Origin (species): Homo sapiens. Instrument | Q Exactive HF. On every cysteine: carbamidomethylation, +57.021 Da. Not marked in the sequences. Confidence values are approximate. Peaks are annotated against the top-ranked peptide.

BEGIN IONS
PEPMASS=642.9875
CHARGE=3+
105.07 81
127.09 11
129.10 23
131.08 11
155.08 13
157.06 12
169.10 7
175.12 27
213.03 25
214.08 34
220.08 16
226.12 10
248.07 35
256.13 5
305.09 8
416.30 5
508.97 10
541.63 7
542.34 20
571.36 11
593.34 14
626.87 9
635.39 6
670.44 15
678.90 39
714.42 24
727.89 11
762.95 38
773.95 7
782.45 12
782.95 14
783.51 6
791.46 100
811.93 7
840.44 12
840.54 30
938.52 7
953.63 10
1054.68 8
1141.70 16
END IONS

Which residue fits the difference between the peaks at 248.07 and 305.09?
Here the gap is 57.02, a match for glycine (G) with its residue mass of 57.02.

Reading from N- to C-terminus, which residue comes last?
Arginine, i.e. R.

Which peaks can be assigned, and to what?
175.12 [y1 +R]; 416.30 [y3 +LK]; 938.52 [y8]; 727.89 [y13++]; 811.93 [y15++ +PA]; 541.63 [y15+++]; 840.44 [y16++ +G]; 248.07 [b2 +SC]; 305.09 [b3 +G]; 542.34 [y5-H3PO4]; 670.44 [y6-H3PO4]; 783.51 [y7-H3PO4]; 840.54 [y8-H3PO4]; 953.63 [y9-H3PO4]; 1054.68 [y10-H3PO4]; 1141.70 [y11-H3PO4]; 571.36 [y11-H3PO4++]; 635.39 [y12-H3PO4++]; 678.90 [y13-H3PO4++]; 714.42 [y14-H3PO4++]; 762.95 [y15-H3PO4++]; 791.46 [y16-H3PO4++]; 220.08 [a2]; 127.09 [internal GP-CO]; 155.08 [internal GP]; 169.10 [internal PA]; 226.12 [internal GPA]; 256.13 [internal PAS]

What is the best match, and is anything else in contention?
SCGPASQSTLGLKGS[Phospho]LKR
Match confidence: very strong, 99%